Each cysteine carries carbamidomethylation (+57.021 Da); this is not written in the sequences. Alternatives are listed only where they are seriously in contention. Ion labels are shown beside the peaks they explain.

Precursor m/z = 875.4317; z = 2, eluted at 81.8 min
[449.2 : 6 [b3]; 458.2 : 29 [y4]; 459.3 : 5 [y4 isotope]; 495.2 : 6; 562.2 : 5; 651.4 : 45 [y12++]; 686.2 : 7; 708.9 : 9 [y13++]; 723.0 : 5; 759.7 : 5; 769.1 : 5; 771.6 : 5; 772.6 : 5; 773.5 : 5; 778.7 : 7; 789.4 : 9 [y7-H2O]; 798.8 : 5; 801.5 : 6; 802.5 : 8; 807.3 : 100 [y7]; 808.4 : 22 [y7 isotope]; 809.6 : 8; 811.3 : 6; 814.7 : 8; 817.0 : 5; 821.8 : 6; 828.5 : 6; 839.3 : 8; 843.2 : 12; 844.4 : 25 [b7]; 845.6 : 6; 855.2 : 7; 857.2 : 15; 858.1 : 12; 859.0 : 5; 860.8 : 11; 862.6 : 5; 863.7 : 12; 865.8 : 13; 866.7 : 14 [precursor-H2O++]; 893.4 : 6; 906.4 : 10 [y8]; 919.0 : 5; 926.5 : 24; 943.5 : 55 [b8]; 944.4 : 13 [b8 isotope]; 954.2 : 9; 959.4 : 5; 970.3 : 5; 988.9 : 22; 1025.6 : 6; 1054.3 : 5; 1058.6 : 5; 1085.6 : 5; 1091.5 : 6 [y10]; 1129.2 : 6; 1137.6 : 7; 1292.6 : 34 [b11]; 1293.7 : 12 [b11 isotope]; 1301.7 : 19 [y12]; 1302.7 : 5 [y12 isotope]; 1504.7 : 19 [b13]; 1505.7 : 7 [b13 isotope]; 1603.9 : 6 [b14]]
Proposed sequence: FWDPLNAVPHDPDVK [firm]
Mods: none
Formula: C82H116N20O23
Protein's organism: Escherichia coli
Neutral mass: 1748.849 Da
Peptide ends: one end was not made by the enzyme

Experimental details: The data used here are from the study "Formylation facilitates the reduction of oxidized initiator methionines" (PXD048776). The biological source of the sample is Escherichia coli. Experimental condition: method: C18 nanoLC, Orbitrap Fusion Lumos, positive mode, DDA CID. enzyme=trypsin. Fragmentation was carried out by CID. Fragment tolerance: 0.5 m/z.